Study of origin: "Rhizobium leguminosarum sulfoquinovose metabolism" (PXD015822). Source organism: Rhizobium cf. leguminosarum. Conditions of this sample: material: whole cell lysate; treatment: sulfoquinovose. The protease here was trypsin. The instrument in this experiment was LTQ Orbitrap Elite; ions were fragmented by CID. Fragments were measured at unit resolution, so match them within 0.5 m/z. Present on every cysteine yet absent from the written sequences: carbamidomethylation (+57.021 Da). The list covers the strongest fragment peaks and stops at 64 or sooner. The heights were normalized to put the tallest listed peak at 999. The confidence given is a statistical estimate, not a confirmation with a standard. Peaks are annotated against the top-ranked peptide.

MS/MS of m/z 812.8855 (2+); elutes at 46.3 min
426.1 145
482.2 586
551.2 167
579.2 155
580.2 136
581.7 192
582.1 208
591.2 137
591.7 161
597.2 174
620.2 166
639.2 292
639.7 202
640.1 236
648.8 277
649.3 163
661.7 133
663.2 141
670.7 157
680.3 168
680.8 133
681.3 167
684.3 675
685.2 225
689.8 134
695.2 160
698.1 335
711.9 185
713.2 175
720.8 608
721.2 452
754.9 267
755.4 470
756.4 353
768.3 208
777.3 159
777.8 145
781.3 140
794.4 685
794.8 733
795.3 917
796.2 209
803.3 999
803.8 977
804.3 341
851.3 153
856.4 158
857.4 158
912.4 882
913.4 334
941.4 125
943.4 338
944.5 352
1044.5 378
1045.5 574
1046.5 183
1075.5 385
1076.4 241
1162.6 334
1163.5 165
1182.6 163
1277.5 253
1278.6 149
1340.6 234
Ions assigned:
y4: 482.2
y5 +D: 597.2
y6 +S: 684.3
y8 +VE: 912.4
y9 +Y: 1075.5
y10 +S: 1162.6
y11 +D: 1277.5
y12^2+ +Y: 720.8
b6: 713.2
b8 +VE: 941.4
b6-H2O: 695.2
b7-H2O: 794.4
precursor-H2O^2+: 803.8
y6 iso1: 685.2
y8 iso1: 913.4
y9 iso1: 1076.4
y10 iso1: 1163.5
y11 iso1: 1278.6
First choice: ALYDSYVESDGHIR (very strong)
Formula: C71H105N19O25 | Intensity explained: 37% | Backbone bonds with an ion: 8 of 13 | Order not fixed by the main ion series: A1-L2, V7-E8, G11-R14